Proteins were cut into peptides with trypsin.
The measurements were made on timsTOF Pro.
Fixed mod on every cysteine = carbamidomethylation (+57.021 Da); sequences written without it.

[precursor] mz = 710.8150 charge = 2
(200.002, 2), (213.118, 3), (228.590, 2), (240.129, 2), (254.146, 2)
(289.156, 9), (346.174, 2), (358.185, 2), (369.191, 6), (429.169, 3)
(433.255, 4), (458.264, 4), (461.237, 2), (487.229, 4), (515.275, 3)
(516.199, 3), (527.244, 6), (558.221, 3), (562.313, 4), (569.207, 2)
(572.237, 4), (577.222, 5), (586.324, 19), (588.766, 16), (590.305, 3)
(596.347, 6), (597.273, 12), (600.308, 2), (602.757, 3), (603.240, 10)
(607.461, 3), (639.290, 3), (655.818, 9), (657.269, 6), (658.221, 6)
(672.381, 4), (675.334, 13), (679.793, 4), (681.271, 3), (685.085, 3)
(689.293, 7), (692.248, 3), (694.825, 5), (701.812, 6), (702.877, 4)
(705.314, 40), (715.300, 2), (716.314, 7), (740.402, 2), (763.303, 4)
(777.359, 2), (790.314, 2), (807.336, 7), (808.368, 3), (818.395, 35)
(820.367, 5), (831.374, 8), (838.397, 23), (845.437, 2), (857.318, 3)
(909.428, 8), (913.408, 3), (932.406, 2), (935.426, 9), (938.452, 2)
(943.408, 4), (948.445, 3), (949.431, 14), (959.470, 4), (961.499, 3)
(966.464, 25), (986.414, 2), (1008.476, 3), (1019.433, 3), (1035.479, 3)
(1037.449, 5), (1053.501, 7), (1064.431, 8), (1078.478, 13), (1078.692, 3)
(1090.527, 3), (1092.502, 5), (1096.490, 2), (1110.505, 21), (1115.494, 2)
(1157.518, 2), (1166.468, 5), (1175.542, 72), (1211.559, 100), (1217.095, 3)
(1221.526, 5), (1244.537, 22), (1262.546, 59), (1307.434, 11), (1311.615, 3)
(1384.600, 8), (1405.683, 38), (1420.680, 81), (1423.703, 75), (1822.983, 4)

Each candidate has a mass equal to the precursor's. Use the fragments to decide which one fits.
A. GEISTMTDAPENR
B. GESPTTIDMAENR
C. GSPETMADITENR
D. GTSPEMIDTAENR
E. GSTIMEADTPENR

The answer is D, GTSPEMIDTAENR.

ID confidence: 99%
Explained peaks: y2 (289.16); b6 (603.24); precursor-H2O++ (701.81); y6 (705.31); b7 (716.31); y7 (818.40); b9 (932.41); y8 (949.43); y9 (1078.48); y10-H2O (1157.52); y10 (1175.54); y11-H2O (1244.54); y11 (1262.55)